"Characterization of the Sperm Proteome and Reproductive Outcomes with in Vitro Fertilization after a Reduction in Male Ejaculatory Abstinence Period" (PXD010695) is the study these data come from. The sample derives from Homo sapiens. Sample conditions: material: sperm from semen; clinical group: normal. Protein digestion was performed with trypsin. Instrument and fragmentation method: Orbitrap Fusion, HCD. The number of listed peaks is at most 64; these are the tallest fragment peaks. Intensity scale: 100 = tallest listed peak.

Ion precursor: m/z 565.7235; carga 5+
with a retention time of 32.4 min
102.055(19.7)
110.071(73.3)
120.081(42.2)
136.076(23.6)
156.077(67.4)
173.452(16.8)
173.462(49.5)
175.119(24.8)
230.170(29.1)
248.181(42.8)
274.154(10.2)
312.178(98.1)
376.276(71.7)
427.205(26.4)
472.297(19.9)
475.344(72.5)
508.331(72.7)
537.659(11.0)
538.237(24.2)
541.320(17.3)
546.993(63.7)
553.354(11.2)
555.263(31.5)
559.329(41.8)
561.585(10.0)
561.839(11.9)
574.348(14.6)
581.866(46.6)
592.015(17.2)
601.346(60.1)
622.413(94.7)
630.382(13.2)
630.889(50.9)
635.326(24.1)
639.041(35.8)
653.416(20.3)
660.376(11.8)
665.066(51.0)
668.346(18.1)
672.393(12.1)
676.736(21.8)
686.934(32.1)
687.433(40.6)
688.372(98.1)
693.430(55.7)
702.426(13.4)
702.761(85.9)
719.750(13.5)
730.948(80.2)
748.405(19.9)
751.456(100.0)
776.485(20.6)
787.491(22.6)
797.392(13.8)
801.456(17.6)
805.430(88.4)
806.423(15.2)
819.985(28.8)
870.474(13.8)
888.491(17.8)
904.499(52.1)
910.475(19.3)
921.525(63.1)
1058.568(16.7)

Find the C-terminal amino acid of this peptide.
R = arginine.

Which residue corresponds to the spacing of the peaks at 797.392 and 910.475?
The spacing of 113.083 matches leucine or isoleucine (L/I), whose residue mass is 113.084.

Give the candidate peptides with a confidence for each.
[+229.1629]-VTEVK[+229.1629]FPLEHYILELQDHR 99%

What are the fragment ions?
102.055 = imm. E, 110.071 = imm. H, 120.081 = imm. F, 136.076 = imm. Y, 175.119 = y1, 230.170 = cleaved tag, 312.178 = y2, 427.205 = y3, 508.331 = b5(2+), 538.237 = y4-17, 541.320 = b3-18, 546.993 = b10(3+), 555.263 = y4, 559.329 = b3, 581.866 = b6(2+), 601.346 = b11(3+), 639.041 = b12(3+), 668.346 = y5, 676.736 = b13(3+), 686.934 = b8(2+), 687.433 = b8(2+) 13C, 719.750 = b14(3+), 751.456 = b9(2+), 797.392 = y6, 819.985 = b10(2+), 910.475 = y7

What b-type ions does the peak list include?
b3, b5, b6, b8, b9, b10, b11, b12, b13 and b14.

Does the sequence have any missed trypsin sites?
missed=1; after K5.

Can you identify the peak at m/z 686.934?
Identity of m/z 686.934: b8(2+) - the first 8 residues (VTEVKFPL), charge 2+.

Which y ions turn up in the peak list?
y1, y2, y3, y4, y5, y6 and y7.